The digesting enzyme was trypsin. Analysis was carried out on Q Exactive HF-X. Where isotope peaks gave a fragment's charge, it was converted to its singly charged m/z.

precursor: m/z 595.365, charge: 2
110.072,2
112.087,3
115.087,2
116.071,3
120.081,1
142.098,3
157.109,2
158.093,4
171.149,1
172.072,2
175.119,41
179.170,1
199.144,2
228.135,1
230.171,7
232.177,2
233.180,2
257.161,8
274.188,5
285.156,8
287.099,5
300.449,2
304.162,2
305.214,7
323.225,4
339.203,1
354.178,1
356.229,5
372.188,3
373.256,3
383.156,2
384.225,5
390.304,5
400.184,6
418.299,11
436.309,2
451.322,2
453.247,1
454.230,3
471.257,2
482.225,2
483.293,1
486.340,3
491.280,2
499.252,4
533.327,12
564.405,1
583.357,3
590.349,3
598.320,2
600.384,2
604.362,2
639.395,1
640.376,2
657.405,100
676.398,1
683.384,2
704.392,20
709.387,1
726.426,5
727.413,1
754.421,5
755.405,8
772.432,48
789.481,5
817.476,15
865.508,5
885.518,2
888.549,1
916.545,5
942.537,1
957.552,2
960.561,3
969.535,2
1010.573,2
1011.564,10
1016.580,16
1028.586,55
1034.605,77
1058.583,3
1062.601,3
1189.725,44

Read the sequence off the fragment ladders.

The precursor at m/z 595.365, charge 2+, has a neutral mass of 1188.715 Da.

y fragments, read from the C-terminus, starting with one water and one proton (19.018):
y1 175.119: +156.101 = R
y2 274.188: +99.069 = V
y3 373.256: +99.068 = V
y4 486.340: +113.084 = L/I
y5 600.384: +114.044 = N
y6 657.405: +57.021 = G
y7 772.432: +115.027 = D
The last y ion falls 417.29 short of MH+, which corresponds to L/I with the terminal +304.21

b series from the N-terminal end, starting value H+ (1.007):
b1 418.299: +417.292 = L/I with the terminal +304.21
b2 533.327: +115.028 = D
b3 590.349: +57.022 = G
b4 704.392: +114.043 = N
b5 817.476: +113.084 = L/I
b6 916.545: +99.069 = V
Difference between MH+ less water and the last b ion: 255.17 = possibly R + V (order not shown)

The peptide assignment is (tmtpro)-IDGNLVVR, for which the calculated mass is 1188.715 Da. Note that the steps do not separate L from I.

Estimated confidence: 99%
Matched peaks: {"112.087": "R-17 immonium", "157.109": "y1-18", "158.093": "y1-17", "171.149": "VV-28 internal", "172.072": "GN internal", "175.119": "y1", "199.144": "VV internal", "228.135": "NL internal", "257.161": "y2-17", "274.188": "y2", "285.156": "GNL internal", "287.099": "DGN internal", "305.214": "intact tag", "356.229": "y3-17", "373.256": "y3", "384.225": "GNLV internal", "390.304": "a1", "400.184": "DGNL internal", "418.299": "b1", "486.340": "y4", "533.327": "b2", "583.357": "y5-17", "590.349": "b3", "600.384": "y5", "640.376": "y6-17", "657.405": "y6", "676.398": "a4", "704.392": "b4", "754.421": "y7-18", "755.405": "y7-17", "772.432": "y7", "789.481": "a5", "817.476": "b5", "888.549": "a6", "916.545": "b6", "1189.725": "precursor"}